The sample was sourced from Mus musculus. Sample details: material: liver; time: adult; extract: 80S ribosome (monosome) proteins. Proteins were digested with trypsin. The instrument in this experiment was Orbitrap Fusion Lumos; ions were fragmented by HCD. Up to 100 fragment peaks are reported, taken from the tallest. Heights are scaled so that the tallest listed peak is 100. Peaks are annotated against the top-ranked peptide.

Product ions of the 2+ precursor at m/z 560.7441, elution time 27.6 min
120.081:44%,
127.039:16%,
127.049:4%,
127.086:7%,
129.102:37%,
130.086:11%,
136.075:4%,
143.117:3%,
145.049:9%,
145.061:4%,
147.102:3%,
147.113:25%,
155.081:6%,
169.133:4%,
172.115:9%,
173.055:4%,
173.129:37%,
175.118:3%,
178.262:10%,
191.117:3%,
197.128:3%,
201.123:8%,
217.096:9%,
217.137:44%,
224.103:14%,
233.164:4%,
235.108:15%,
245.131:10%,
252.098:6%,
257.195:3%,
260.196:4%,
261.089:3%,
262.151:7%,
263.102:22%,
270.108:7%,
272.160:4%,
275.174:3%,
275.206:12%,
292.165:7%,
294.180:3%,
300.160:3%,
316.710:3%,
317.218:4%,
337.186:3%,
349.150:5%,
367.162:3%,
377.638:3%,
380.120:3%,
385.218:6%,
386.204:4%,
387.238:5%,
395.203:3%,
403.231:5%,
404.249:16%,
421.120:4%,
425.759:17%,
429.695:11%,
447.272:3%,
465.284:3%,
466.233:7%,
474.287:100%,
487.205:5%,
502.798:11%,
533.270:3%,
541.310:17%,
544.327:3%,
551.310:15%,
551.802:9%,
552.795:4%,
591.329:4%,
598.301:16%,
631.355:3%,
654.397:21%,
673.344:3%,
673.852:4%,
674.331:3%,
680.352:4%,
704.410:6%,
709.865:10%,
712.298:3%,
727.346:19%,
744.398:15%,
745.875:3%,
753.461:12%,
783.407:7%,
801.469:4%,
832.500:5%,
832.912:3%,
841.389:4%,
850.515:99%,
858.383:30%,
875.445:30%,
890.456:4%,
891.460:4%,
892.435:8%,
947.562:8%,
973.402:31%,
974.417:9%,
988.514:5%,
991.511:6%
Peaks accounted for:
147.113,y1 +K
275.206,y2 +K
598.301,y4 +C(+57.02)Y
727.346,y5 +E
858.383,y6 +M
429.695,y6²⁺
973.402,y7 +D
487.205,y7²⁺
263.102,b2 +FD
129.102,y1-H2O
130.086,y1-NH3
257.195,y2-H2O
235.108,a2
421.120,MEC(+57.02) internal
120.081,Imm-F
136.075,Imm-Y
Top candidate: FDMEC(+57.02)YKK (high)
Modifications: carbamidomethylation on C5
Error: +0.7 ppm
Source protein: Cytochrome P450 3A11 (Cyp3a11, Q64459)
Protein positions: 60-67
Taxon: Mus musculus
Residues the ladder does not order: C5-Y6